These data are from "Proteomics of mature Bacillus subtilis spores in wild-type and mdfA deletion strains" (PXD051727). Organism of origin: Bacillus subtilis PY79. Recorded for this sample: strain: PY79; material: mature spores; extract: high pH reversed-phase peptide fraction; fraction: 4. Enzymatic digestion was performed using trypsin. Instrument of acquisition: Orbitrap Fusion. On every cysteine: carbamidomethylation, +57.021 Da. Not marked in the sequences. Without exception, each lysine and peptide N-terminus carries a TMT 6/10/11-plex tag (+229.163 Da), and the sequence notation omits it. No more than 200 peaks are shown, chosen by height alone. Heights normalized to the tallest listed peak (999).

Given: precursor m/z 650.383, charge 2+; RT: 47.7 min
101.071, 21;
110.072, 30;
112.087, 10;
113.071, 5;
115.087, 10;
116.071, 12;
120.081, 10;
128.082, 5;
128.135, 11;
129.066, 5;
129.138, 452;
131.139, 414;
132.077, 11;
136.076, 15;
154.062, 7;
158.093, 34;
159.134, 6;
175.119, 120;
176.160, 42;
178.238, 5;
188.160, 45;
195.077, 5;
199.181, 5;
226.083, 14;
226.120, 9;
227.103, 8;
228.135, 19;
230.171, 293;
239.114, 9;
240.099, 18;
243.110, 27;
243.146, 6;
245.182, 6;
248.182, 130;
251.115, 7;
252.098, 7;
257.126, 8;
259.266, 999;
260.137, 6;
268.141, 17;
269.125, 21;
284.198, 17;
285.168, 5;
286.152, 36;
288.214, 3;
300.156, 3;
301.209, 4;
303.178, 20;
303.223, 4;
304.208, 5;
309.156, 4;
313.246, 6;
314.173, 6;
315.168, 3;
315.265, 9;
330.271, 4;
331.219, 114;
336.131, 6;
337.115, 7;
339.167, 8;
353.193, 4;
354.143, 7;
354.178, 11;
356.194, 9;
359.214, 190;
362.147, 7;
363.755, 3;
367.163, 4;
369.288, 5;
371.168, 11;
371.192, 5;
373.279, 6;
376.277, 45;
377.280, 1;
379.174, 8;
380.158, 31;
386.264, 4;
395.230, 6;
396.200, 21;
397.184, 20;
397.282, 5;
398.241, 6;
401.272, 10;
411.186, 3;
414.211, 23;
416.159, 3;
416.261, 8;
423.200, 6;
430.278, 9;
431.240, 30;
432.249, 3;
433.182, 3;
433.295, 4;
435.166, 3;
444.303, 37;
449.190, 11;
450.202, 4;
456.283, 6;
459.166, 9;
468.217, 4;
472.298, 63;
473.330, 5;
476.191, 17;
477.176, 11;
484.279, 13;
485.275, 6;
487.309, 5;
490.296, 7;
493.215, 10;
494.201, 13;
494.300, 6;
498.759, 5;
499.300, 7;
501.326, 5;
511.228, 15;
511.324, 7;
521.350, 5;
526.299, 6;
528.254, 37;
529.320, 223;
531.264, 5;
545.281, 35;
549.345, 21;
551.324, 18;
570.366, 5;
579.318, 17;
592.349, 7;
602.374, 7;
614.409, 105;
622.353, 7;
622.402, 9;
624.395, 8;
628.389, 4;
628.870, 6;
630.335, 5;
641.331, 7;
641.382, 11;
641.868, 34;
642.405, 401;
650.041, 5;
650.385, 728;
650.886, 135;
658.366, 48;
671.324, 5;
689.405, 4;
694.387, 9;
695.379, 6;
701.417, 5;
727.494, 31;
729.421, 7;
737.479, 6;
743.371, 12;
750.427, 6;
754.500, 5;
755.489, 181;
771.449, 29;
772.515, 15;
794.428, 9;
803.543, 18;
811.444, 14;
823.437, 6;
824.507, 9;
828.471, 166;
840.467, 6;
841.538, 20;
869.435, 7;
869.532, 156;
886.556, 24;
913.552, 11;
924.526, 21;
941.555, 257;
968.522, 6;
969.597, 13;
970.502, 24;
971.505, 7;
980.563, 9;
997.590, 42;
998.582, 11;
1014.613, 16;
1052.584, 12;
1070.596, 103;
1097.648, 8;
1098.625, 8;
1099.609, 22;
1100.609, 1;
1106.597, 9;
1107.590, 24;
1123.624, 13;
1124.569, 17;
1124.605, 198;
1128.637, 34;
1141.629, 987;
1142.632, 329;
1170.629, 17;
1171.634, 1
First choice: ELGLLNQQR [confident, 99%]
Modifications: only the fixed ones
Elemental formula: C53[13C]4H99N16[15N]O17
Share of listed intensity explained: 53%
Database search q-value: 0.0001
Protein: Nucleoside permease NupC (nupC, P39141)
Taxon: Bacillus subtilis
Assigned peaks: y1+ +R 175.119, y2+ +Q 303.178, y3+ +Q 431.240, y4+ +N 545.281, y5+ +L 658.366, y6+ +L 771.449, y7+ +G 828.471, y8+ +L 941.555, b1+ +E 359.214, b2+ +L 472.298, b3+ +G 529.320, b4+ +L 642.405, b5+ +L 755.489, b6+ +N 869.532, b7+ +Q 997.590, y1-NH3+ 158.093, y2-H2O+ 285.168, y2-NH3+ 286.152, y3-NH3+ 414.211, y4-NH3+ 528.254, y7-NH3+ 811.444, y8-NH3+ 924.526, b4-H2O+ 624.395, b5-H2O+ 737.479, b7-NH3+ 980.563, a1+ 331.219, a2+ 444.303, a3+ 501.326, a4+ 614.409, a5+ 727.494, a6+ 841.538, a7+ 969.597, precursor-H2O++ 641.382, precursor-NH3++ 641.868, precursor++ 650.385, LGL internal 284.198, LNQ internal 356.194, NQQ internal 371.168, LGLL internal 397.282, GLLN internal 398.241, Q immonium 101.071, R-NH3 immonium 112.087, intact tag 230.171, reporter 128.135, reporter 129.138, reporter 131.139, precursor++ isotope 650.886